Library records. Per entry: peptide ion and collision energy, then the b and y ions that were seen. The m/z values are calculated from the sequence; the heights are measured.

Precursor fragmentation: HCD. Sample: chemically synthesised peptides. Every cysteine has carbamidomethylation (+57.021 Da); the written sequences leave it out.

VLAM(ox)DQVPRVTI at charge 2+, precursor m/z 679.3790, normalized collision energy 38
132.102 [0.03] (y1+)
213.160 [0.39] (b2+)
233.150 [0.04] (y2+)
284.197 [0.13] (b3+)
431.232 [0.02] (b4+)
488.319 [0.06] (y4+)
585.372 [1.00] (y5+)
674.318 [0.02] (b6+)
684.440 [0.30] (y6+)
812.499 [0.48] (y7+)
927.526 [0.45] (y8+)
1074.561 [0.07] (y9+)
1145.598 [0.09] (y10+)
1258.682 [0.01] (y11+)

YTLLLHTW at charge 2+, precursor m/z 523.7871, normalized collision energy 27
205.097 [0.10] (y1+)
265.118 [0.53] (b2+)
306.145 [0.09] (y2+)
378.202 [0.08] (b3+)
391.732 [0.06] (y6++)
421.742 [0.02] (b7++)
442.255 [0.02] (y7++)
443.204 [0.28] (y3+)
491.286 [0.04] (b4+)
556.288 [0.28] (y4+)
669.372 [0.44] (y5+)
741.429 [0.03] (b6+)
782.456 [1.00] (y6+)
842.477 [0.03] (b7+)
883.504 [0.37] (y7+)

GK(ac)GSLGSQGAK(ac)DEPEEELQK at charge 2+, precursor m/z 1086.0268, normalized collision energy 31
147.113 [0.07] (y1+)
228.134 [0.26] (b2+)
275.171 [0.15] (y2+)
285.156 [0.17] (b3+)
372.188 [0.14] (b4+)
388.255 [0.19] (y3+)
485.272 [0.09] (b5+)
517.298 [0.22] (y4+)
542.293 [0.04] (b6+)
629.325 [0.04] (b7+)
646.341 [0.19] (y5+)
757.384 [0.06] (b8+)
775.383 [0.05] (y6+)
814.405 [0.04] (b9+)
843.894 [0.01] (y15++)
872.436 [1.00] (y7+)
885.442 [0.04] (b10+)
900.437 [0.04] (y16++)
972.463 [0.03] (y18++)
1001.479 [0.36] (y8+)
1055.548 [0.05] (b11+)
1116.505 [0.39] (y9+)
1170.575 [0.06] (b12+)
1286.611 [0.32] (y10+)
1299.618 [0.10] (b13+)
1357.648 [0.12] (y11+)
1396.670 [0.02] (b14+)
1414.670 [0.47] (y12+)
1525.713 [0.14] (b15+)
1542.728 [0.05] (y13+)
1629.760 [0.08] (y14+)
1686.782 [0.22] (y15+)
1799.866 [0.02] (y16+)

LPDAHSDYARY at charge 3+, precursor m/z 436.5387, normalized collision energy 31
182.081 [0.02] (y1+)
211.144 [0.01] (b2+)
338.182 [0.03] (y2+)
409.219 [0.15] (y3+)
456.204 [0.36] (y7++)
491.723 [0.20] (y8++)
549.236 [0.30] (y9++)
572.283 [0.46] (y4+)
597.762 [0.41] (y10++)
687.310 [0.27] (y5+)
774.342 [1.00] (y6+)
911.401 [0.24] (y7+)
982.438 [0.16] (y8+)
1097.465 [0.12] (y9+)

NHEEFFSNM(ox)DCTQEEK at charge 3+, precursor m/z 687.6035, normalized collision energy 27
147.113 [0.26] (y1+)
252.109 [0.42] (b2+)
276.155 [0.31] (y2+)
381.152 [0.19] (b3+)
397.671 [0.06] (y6++)
402.669 [0.05] (b6++)
405.198 [0.26] (y3+)
446.185 [0.06] (b7++)
503.207 [0.02] (b8++)
510.194 [0.42] (b4+)
528.702 [0.20] (y8++)
533.257 [0.21] (y4+)
576.724 [0.20] (b9++)
585.724 [0.14] (y9++)
634.238 [0.05] (b10++)
634.304 [0.44] (y5+)
657.263 [1.00] (b5+)
702.774 [0.02] (y11++)
794.335 [0.46] (y6+)
804.331 [0.59] (b6+)
891.363 [0.25] (b7+)
909.362 [0.70] (y7+)
1005.406 [0.16] (b8+)
1056.397 [0.17] (y8+)
1152.442 [0.03] (b9+)
1170.440 [0.07] (y9+)
1257.472 [0.07] (y10+)
1267.468 [0.03] (b10+)

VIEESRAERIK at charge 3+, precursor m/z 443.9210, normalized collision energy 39
147.113 [0.10] (y1+)
213.160 [0.07] (b2+)
260.197 [0.05] (y2+)
416.298 [0.06] (y3+)
430.259 [0.39] (y7++)
494.780 [0.24] (y8++)
545.341 [0.05] (y4+)
559.302 [1.00] (y9++)
615.844 [0.70] (y10++)

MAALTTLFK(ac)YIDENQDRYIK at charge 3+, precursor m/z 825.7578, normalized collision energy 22
147.113 [0.01] (y1+)
203.085 [0.28] (b2+)
274.122 [0.38] (b3+)
387.206 [0.14] (b4+)
488.254 [0.06] (b5+)
533.270 [0.01] (y8++)
579.361 [0.01] (y4+)
589.301 [0.03] (b6+)
590.783 [0.01] (y9++)
647.325 [0.01] (y10++)
702.385 [0.02] (b7+)
728.857 [0.05] (y11++)
813.910 [0.07] (y12++)
887.444 [0.27] (y13++)
943.986 [0.17] (y14++)
994.510 [0.45] (y15++)
1027.007 [0.02] (b17++)
1045.034 [1.00] (y16++)
1065.532 [0.02] (y8+)
1101.576 [0.33] (y17++)
1137.094 [0.65] (y18++)
1172.613 [0.23] (y19++)

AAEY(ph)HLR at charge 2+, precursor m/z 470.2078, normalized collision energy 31
143.081 [0.43] (b2+)
175.119 [0.32] (y1+)
272.124 [0.06] (b3+)
288.203 [0.20] (y2+)
334.649 [0.28] (y4++)
399.171 [0.31] (y5++)
425.262 [0.31] (y3+)
434.689 [1.00] (y6++)
515.154 [0.02] (b4+)
652.213 [0.03] (b5+)
668.292 [0.47] (y4+)
765.297 [0.02] (b6+)
797.334 [0.66] (y5+)
868.371 [0.16] (y6+)